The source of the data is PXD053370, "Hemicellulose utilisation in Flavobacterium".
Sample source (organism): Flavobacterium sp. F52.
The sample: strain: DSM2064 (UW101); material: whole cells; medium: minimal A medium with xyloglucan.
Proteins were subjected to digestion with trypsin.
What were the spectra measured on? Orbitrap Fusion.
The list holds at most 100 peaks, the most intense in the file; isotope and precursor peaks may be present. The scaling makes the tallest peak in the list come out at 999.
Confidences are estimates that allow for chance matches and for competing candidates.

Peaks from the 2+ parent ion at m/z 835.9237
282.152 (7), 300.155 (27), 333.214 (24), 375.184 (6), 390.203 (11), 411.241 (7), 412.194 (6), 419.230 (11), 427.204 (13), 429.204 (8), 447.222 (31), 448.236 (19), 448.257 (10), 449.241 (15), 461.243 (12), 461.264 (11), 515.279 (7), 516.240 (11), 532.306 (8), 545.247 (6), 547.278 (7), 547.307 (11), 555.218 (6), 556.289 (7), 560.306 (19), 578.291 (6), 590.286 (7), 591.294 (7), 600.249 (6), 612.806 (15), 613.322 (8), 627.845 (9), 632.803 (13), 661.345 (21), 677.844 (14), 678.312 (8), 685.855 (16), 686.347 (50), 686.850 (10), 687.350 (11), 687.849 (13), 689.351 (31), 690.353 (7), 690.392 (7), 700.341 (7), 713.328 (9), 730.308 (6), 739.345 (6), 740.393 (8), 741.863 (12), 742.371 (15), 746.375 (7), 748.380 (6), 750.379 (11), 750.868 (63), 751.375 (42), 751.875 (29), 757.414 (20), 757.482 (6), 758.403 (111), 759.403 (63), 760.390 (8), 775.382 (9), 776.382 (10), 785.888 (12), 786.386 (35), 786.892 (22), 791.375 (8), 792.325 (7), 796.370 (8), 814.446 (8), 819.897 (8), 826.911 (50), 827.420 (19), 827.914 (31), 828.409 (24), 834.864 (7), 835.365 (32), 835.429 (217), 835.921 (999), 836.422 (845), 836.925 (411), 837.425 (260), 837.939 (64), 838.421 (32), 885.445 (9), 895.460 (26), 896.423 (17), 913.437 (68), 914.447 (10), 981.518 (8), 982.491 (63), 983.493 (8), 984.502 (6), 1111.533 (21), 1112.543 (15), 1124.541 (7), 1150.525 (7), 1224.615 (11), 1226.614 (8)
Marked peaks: 333.214 y3 +SVK | 448.236 y4 +N[Deamidated] | 547.307 y5 +V | 661.345 y6 +N | 758.403 y7 +P | 895.460 y8 +H | 982.491 y9 +S | 1111.533 y10 +E | 1224.615 y11 +L | 612.806 y11(2+) | 686.347 y12(2+) +F | 750.868 y13(2+) +E | 786.386 y14(2+) +A | 300.155 b3 +VAE | 447.222 b4 +F | 560.306 b5 +L | 689.351 b6 +E | 776.382 b7 +S | 913.437 b8 +H | 1124.541 b10 +PN | 713.328 b13(2+) +VN[Deamidated]S | 740.393 y7-18 | 741.863 y13-18(2+) | 419.230 a4 | 748.380 a7 | 885.445 a8 | 826.911 parent-18(2+) | 835.921 parent(2+) | 390.203 internal-EFL | 686.850 y12(2+) isotope | 687.350 y12(2+) 2nd isotope | 687.849 y12(2+) 3rd isotope | 690.353 b6 isotope | 742.371 y13-18(2+) isotope | 751.375 y13(2+) isotope | 751.875 y13(2+) 2nd isotope | 759.403 y7 isotope | 786.892 y14(2+) isotope | 827.420 parent-18(2+) isotope | 827.914 parent-18(2+) 2nd isotope | 828.409 parent-18(2+) 3rd isotope | 836.422 parent(2+) isotope | 836.925 parent(2+) 2nd isotope | 837.425 parent(2+) 3rd isotope | 914.447 b8 isotope | 983.493 y9 isotope | 984.502 y9 2nd isotope | 1112.543 y10 isotope
Proposed peptide: VAEFLESHPNVN[Deamidated]SVK
Confidence: 95%
Explained intensity: 82%
Measured neutral mass: 1669.833 Da
Stretches of unproven order: V14-K15